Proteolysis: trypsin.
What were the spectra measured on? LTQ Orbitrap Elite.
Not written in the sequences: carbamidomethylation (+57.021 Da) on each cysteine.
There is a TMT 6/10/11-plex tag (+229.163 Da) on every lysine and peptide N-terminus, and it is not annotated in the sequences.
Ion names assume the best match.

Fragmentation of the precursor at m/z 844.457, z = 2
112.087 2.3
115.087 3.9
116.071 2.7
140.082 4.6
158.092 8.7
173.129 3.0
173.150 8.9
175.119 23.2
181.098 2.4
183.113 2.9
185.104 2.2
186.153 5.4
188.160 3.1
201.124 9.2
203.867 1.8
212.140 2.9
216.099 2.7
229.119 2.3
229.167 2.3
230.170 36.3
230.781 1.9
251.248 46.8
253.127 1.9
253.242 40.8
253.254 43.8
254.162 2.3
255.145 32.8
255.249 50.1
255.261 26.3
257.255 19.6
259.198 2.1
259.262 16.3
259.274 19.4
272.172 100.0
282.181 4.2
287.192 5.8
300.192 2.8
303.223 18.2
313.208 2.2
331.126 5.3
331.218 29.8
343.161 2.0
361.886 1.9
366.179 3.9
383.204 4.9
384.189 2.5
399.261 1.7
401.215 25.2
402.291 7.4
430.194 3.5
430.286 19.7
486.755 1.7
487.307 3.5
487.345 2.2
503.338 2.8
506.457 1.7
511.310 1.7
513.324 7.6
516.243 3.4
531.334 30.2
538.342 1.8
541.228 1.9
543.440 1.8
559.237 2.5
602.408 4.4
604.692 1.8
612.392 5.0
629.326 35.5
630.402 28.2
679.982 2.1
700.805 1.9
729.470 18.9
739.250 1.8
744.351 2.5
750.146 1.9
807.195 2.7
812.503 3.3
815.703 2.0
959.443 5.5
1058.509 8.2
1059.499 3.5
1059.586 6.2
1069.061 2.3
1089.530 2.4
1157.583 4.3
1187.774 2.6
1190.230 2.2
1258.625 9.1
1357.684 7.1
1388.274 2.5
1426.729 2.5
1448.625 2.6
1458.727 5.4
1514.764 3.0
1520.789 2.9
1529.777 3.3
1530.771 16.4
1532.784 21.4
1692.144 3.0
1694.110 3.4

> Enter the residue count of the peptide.
It contains 13 residues.

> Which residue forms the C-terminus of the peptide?
Arginine, R.

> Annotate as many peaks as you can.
{"immonium R-NH3": 112.087, "y1-NH3": 158.092, "internal VT-CO": 173.129, "y1": 175.119, "internal VT-H2O": 183.113, "internal VT": 201.124, "internal TN": 216.099, "internal DL": 229.119, "tag ion": 230.170, "y2-H2O": 254.162, "y2-NH3": 255.145, "y2": 272.172, "internal VTV-H2O": 282.181, "internal VTV": 300.192, "a1": 303.223, "internal TND": 331.126, "b1": 331.218, "internal NDL": 343.161, "y3-H2O": 383.204, "y3-NH3": 384.189, "internal VTVV": 399.261, "y3": 401.215, "a2": 402.291, "internal VTND": 430.194, "b2": 430.286, "a3": 503.338, "b3-H2O": 513.324, "y4": 516.243, "b3": 531.334, "a4": 602.408, "b4-H2O": 612.392, "y5": 629.326, "b4": 630.402, "b5": 729.470, "y6": 744.351, "b6-H2O": 812.503, "y8": 959.443, "y9": 1058.509, "b8": 1059.586, "y10": 1157.583, "y11": 1258.625, "y12": 1357.684}

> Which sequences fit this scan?
TVTVVTNDLDEPR
Confidence: firm, 99%

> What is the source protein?
Very low-density lipoprotein receptor (MGAL_10B034694, A0A8B6H6X5), residues 552 to 564; number of other genes with the same peptide: 1.

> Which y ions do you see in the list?
y1, y2, y3, y4, y5, y6, y8, y9, y10, y11 and y12.

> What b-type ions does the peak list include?
b1, b2, b3, b4, b5 and b8.

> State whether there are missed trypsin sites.
None present.